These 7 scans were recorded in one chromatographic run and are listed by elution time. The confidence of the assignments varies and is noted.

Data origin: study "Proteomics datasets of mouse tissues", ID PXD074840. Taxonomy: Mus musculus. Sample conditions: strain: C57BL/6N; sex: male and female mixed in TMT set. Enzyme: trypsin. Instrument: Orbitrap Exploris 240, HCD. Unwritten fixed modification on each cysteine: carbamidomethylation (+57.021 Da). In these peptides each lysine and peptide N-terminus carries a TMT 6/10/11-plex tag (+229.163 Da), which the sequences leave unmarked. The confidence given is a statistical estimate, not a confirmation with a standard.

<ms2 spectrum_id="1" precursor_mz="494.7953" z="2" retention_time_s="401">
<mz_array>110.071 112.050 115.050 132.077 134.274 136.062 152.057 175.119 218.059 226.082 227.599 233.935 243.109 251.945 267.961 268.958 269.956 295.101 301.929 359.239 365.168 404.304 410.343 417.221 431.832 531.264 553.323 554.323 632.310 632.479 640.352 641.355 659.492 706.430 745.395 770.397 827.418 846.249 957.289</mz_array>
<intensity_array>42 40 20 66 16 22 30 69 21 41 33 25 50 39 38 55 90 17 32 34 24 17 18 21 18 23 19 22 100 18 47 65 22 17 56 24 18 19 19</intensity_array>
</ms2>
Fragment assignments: nothing assigned
Call: not identified

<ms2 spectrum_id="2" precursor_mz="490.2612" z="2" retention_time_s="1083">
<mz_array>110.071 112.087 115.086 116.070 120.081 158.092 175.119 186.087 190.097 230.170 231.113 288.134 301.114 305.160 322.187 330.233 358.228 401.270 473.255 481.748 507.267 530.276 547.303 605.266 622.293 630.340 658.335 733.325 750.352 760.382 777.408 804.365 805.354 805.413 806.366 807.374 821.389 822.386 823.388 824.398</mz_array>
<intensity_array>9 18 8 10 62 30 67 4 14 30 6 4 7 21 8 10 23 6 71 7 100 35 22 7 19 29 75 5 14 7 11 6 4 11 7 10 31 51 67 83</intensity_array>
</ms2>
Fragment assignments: nothing assigned
Call: unknown

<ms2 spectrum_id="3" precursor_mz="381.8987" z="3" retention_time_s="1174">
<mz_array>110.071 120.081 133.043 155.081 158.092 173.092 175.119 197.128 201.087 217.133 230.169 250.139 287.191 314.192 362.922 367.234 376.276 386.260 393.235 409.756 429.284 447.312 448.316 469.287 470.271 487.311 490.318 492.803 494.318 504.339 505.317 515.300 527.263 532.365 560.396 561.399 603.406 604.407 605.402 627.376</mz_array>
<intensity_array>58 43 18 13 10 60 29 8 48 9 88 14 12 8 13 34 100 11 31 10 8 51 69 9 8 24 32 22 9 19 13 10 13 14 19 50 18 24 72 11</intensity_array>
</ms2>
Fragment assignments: nothing assigned
Call: no confident match

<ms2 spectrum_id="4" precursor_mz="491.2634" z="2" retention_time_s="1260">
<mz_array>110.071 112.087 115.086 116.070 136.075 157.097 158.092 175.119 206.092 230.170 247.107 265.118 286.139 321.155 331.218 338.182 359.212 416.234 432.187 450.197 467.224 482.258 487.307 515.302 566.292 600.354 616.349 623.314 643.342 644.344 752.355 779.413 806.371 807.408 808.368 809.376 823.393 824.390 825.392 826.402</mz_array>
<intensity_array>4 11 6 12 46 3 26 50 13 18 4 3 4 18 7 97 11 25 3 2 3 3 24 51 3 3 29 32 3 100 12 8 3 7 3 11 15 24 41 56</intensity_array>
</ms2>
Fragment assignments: nothing assigned
Call: no reliable match

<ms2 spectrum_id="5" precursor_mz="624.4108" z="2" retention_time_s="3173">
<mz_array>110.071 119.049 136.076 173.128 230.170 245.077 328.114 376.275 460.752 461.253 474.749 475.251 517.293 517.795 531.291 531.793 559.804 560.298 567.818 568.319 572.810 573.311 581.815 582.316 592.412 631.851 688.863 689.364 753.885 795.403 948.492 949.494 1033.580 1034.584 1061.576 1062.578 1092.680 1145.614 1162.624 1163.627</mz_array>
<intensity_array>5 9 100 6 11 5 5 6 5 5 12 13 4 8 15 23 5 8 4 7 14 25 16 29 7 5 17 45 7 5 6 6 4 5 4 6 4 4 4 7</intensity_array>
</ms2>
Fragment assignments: nothing assigned
Call: unassigned

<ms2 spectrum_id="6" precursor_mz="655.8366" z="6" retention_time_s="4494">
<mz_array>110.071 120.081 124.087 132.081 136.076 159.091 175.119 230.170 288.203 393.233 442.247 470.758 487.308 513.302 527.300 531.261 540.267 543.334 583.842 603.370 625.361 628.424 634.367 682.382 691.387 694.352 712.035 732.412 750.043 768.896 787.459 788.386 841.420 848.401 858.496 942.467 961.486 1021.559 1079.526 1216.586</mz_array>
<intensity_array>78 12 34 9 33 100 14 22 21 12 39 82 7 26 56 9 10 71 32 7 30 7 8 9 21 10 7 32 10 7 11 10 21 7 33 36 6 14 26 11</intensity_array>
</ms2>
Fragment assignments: nothing assigned
Call: not identified

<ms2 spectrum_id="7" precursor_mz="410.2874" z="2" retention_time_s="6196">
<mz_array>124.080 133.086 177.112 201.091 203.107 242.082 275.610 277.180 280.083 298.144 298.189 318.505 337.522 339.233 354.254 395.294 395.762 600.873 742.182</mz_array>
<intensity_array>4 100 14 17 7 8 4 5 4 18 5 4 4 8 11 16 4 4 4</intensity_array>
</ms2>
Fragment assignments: nothing assigned
Call: unassigned